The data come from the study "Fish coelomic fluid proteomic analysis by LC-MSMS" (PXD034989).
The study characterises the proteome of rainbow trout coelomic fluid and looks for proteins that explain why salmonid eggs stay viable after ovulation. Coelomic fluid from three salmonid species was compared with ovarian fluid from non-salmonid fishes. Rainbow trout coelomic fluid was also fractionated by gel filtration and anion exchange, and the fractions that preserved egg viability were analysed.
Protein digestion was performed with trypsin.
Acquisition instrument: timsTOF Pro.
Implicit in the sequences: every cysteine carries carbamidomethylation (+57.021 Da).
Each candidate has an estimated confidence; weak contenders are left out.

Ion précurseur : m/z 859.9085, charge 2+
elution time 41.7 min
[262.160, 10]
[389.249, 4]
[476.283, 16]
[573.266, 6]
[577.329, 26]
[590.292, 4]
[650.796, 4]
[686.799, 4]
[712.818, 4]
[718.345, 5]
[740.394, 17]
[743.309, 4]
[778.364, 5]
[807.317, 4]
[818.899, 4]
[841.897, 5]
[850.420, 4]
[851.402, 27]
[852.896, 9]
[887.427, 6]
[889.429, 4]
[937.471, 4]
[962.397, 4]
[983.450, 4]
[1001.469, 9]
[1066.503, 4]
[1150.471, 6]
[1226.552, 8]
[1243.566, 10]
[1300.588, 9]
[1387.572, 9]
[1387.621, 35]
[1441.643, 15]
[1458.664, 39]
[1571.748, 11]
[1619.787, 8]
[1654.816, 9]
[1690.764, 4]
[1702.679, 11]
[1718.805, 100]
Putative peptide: FLASGNQNM(ox)YTSTIR
Certainty: 99%
PTMs: oxidation on M9; Molecular formula: C73H115N21O25S; Monoisotopic mass: 1717.8094 Da; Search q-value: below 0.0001; Residues whose order the peaks leave open: G5-N6, T13-R15
Peak assignments: 389.25 y3; 476.28 y4; 577.33 y5; 740.39 y6; 887.43 y7; 1001.47 y8; 1300.59 y11; 650.80 y11^2; 1387.62 y12; 1458.66 y13; 1571.75 y14; 590.29 b6; 718.35 b7; 937.47 y8-CH4SO; 983.45 y8-H2O; 1226.55 y10-NH3; 1441.64 y13-NH3; 573.27 b6-NH3; 962.40 b9-NH3; 851.40 prec-NH3^2; 1718.81 prec